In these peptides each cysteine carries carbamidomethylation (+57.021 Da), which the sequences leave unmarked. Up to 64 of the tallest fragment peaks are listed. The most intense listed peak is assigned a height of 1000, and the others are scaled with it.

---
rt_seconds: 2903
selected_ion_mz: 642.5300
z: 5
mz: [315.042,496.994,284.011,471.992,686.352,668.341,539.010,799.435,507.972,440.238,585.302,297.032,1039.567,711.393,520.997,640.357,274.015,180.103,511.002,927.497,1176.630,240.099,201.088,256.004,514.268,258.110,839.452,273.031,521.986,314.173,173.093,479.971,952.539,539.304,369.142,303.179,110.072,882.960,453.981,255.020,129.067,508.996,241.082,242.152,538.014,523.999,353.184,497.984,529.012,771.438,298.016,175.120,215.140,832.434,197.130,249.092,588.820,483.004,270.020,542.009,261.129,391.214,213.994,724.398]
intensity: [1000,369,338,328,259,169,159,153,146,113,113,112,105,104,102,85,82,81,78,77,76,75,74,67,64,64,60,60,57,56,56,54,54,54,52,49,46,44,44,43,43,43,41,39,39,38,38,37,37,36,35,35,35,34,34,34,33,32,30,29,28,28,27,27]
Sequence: DREIATLQEQLM[+15.9949]TSEATVHSLQATVHQR - 0.99
Chemical formula: C133H222N42O48S | Calculated monoisotopic mass: 3207.5942 Da | Bonds covered: 18 of 27 | Organism: Homo sapiens | Measured neutral mass: 3207.614 Da
Fragment ions:
mz,ion
110.072,imm H
175.120,y_1
303.179,y_2
314.173,internal-EIA
391.214,b_7-H2O²⁺
440.238,y_3
514.268,b_4
539.304,y_4
585.302,b_5
588.820,y_10²⁺
640.357,y_5
668.341,b_6-H2O
686.352,b_6
711.393,y_6
724.398,y_13²⁺
771.438,a_7
799.435,b_7
832.434,y_15²⁺
839.452,y_7
882.960,y_16²⁺
927.497,b_8
952.539,y_8
1039.567,y_9
1176.630,y_10

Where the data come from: The sample comes from Homo sapiens. Digestion protease: trypsin. Fragmentation | HCD.